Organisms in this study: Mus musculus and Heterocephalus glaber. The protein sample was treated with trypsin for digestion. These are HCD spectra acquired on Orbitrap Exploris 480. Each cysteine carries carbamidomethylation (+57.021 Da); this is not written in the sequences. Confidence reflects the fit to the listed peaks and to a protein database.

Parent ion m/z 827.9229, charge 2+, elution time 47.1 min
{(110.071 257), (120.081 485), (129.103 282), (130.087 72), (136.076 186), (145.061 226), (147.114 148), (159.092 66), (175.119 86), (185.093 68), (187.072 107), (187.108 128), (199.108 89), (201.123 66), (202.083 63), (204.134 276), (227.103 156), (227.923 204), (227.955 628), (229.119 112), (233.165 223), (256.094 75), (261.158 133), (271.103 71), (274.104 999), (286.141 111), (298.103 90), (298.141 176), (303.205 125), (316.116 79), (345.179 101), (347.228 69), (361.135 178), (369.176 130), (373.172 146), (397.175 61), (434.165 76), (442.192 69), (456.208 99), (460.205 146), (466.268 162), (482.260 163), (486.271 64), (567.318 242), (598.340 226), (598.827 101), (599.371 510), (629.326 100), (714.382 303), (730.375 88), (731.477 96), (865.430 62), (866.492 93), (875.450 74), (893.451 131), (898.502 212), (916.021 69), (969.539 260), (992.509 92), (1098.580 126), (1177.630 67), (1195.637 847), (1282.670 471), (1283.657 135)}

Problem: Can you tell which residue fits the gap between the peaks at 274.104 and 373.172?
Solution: Between the peaks lies a gap of 99.068, matching valine (V), for which the residue mass is 99.068.

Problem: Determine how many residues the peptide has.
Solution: It contains 16 residues.

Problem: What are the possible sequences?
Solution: SGEVSPEAALFTYVGK
Confidence: 99%

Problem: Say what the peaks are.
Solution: 120.081 [imm(F)], 129.103 [y1-H2O], 130.087 [y1-NH3], 136.076 [imm(Y)], 145.061 [b2], 147.114 [y1], 185.093 [int. SP], 187.072 [int. GE], 187.108 [y2-NH3], 199.108 [int. PE-CO], 201.123 [int. EV-CO], 204.134 [y2], 227.103 [int. PE], 229.119 [int. EV], 233.165 [int. LF-CO], 256.094 [b3-H2O], 261.158 [int. LF], 274.104 [b3], 286.141 [int. GEV], 298.141 [int. PEA], 303.205 [y3], 345.179 [a4], 369.176 [int. PEAA], 373.172 [b4], 442.192 [b5-H2O], 460.205 [b5], 466.268 [y4], 482.260 [int. PEAAL], 567.318 [y5], 629.326 [int. PEAALF], 714.382 [y6], 898.502 [y8], 969.539 [y9], 1098.580 [y10], 1177.630 [y11-H2O], 1195.637 [y11], 1282.670 [y12]

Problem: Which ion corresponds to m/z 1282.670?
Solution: m/z 1282.670 corresponds to y12, i.e. the last 12 residues (SPEAALFTYVGK), charge 1+.